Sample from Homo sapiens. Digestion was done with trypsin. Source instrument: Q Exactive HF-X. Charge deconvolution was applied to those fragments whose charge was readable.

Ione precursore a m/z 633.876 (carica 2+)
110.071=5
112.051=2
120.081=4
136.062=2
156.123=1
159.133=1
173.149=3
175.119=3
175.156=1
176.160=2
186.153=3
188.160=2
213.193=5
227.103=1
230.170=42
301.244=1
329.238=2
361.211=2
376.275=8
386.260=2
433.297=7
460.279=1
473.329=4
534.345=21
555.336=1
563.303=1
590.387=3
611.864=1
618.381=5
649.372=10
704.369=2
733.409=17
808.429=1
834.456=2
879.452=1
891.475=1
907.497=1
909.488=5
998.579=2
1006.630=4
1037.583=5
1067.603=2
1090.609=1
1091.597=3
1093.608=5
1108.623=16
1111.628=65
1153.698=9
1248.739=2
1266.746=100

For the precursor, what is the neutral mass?
The calculation (m/z − 1.00728) × 2 returns 1265.737 Da.

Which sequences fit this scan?
[+42.0106]-AFK[+229.1629]DTGK[+229.1629]
Probability: 0.99

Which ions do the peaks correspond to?
1266.75 = p; 230.17 = tag ion; 534.35 = y3; 733.41 = b4; 649.37 = y4; 1153.70 = y6; 376.28 = y1; 433.30 = y2; 618.38 = b3; 1006.63 = y5; 120.08 = imm. F; 590.39 = a3; 834.46 = b5; 891.48 = b6

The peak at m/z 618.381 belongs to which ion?
m/z 618.381, ion b3, the first 3 residues (AFK), charge 1+.